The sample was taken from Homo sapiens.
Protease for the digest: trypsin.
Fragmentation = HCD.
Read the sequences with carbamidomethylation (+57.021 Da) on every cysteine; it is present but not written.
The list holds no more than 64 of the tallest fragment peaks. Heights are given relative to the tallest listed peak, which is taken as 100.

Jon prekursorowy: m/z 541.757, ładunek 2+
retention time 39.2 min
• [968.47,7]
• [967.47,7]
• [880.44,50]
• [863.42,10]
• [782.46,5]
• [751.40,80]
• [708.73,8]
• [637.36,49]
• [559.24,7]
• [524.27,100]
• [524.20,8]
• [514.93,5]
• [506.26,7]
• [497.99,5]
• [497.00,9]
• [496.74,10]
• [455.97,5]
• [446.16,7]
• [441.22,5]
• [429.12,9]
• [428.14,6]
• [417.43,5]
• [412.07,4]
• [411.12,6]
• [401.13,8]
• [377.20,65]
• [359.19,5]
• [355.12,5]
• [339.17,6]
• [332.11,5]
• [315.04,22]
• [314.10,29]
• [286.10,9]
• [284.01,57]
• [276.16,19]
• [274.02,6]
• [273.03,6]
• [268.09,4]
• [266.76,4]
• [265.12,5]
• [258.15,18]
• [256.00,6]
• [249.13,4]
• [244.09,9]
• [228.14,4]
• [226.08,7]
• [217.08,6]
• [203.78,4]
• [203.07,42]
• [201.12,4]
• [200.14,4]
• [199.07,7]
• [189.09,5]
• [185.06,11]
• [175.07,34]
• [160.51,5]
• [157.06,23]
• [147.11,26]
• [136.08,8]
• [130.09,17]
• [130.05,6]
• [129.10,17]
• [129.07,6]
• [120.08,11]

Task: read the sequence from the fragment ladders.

From precursor m/z 541.757 and charge 2+, the neutral mass comes to 1081.499 Da.

y ions, from the C-terminus, starting at water plus a proton (19.018):
y1 147.11: +128.09 = K
y2 276.16: +129.05 = E
y3 377.20: +101.04 = T
y4 524.27: +147.07 = F
y5 637.36: +113.09 = L/I
y6 751.40: +114.04 = N
y7 880.44: +129.04 = E
y8 967.47: +87.03 = S
End of the y ladder to MH+: 115.04 = a gap consistent with D

Here is the b series, read from the N-terminus and starting from a proton (1.007):
b2 203.07: +202.06 = a mass that would fit A + M, or D + S
b3 332.11: +129.04 = E
b4 446.16: +114.05 = N
b5 559.24: +113.08 = L/I

These singly charged ions give only part of the sequence: <gap 115.04>SENLFTEK. Any L could be I.

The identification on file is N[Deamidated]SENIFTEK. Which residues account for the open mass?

- N[Deamidated]: calculated 115.027, observed 115.04
Total: 1081.493 Da calculated, 1081.499 Da from the precursor.

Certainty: 99%
Ions assigned:
* 120.08 = Imm-F
* 129.10 = y(1)-H2O
* 130.09 = y(1)-NH3
* 147.11 = y(1)
* 175.07 = a(2)
* 185.06 = b(2)-H2O
* 189.09 = int. SE-CO
* 199.07 = int. SE-H2O
* 200.14 = int. NI-CO
* 203.07 = b(2)
* 217.08 = int. SE
* 226.08 = int. EN-H2O
* 228.14 = int. NI
* 244.09 = int. EN
* 249.13 = int. FT
* 258.15 = y(2)-H2O
* 276.16 = y(2)
* 314.10 = b(3)-H2O
* 332.11 = b(3)
* 359.19 = y(3)-H2O
* 377.20 = y(3)
* 428.14 = b(4)-H2O
* 429.12 = b(4)-NH3
* 446.16 = b(4)
* 506.26 = y(4)-H2O
* 524.27 = y(4)
* 559.24 = b(5)
* 637.36 = y(5)
* 751.40 = y(6)
* 863.42 = y(7)-NH3
* 880.44 = y(7)
* 967.47 = y(8)
* 968.47 = y(8) 13C